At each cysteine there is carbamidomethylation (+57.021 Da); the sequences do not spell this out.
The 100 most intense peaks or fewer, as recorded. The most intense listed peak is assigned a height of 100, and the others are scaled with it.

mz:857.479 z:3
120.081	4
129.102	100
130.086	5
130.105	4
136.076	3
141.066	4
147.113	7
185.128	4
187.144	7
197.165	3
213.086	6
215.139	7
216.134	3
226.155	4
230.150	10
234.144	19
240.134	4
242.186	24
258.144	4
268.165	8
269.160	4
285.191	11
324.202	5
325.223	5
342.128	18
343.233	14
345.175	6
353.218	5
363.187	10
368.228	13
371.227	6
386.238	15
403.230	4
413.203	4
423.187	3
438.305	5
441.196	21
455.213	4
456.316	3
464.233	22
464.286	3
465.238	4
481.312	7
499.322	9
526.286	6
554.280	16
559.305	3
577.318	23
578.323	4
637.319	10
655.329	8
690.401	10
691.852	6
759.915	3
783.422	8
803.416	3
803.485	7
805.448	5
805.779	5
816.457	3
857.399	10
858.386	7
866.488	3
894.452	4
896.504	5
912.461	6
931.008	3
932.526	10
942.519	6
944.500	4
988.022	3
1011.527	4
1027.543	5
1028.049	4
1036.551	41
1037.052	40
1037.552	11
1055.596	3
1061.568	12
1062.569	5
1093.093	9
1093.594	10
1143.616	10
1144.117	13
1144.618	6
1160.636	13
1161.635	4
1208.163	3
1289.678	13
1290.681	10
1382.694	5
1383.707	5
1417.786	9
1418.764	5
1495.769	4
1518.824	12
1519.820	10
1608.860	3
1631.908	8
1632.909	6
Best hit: [Carbamyl]-LKTLPDEVLTKEVEELILTESK (98%)
Molecular formula: C114H196N26O40
Share of listed intensity explained: 77%
Protein: Apoptosis inhibitor 5 (API5, Q9BZZ5)
Residues the ladder does not order: D6-V8
Interpreted peaks: 129.102 is a1, 130.086 is y1-NH3, 130.105 is a1 isotope, 147.113 is y1, 187.144 is internal-TL-CO, 213.086 is internal-PD, 215.139 is internal-TL, 216.134 is y2-H2O, 230.150 is internal-KT, 234.144 is y2, 240.134 is internal-KE-H2O, 258.144 is internal-KE, 268.165 is b2-NH3, 285.191 is b2, 325.223 is internal-KTL-H2O, 342.128 is internal-PDE, 343.233 is internal-KTL, 345.175 is y3-H2O, 363.187 is y3, 368.228 is b3-H2O, 386.238 is b3, 441.196 is internal-PDEV, 455.213 is internal-LPDE, 464.233 is y4, 465.238 is y4 isotope, 481.312 is b4-H2O, 499.322 is b4, 554.280 is internal-PDEVL, 559.305 is y5-H2O, 577.318 is y5, 578.323 is y5 isotope, 655.329 is internal-PDEVLT, 690.401 is y6, 759.915 is y13++, 803.485 is y7, 805.448 is y21+++, 805.779 is y21+++ isotope, 816.457 is y14++, 932.526 is y8, 988.022 is y17++, 1027.543 is y18-H2O++, 1028.049 is y18-H2O++ isotope, 1036.551 is y18++, 1037.052 is y18++ isotope, 1037.552 is y18++ 2nd isotope, 1061.568 is y9, 1062.569 is y9 isotope, 1093.093 is y19++, 1093.594 is y19++ isotope, 1143.616 is y20++, 1144.117 is y20++ isotope, 1144.618 is y20++ 2nd isotope, 1160.636 is y10, 1161.635 is y10 isotope, 1289.678 is y11, 1290.681 is y11 isotope, 1417.786 is y12, 1518.824 is y13, 1519.820 is y13 isotope, 1631.908 is y14, 1632.909 is y14 isotope

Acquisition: The sample comes from Homo sapiens. Sample conditions: clinical group: histologically normal; time: fetal; material: testis; extract: basic reversed-phase peptide fractionation; method: basic reversed-phase fractionation, LTQ Orbitrap Elite; fraction: 10. Proteolytic enzyme: trypsin. Fragmentation technique: HCD.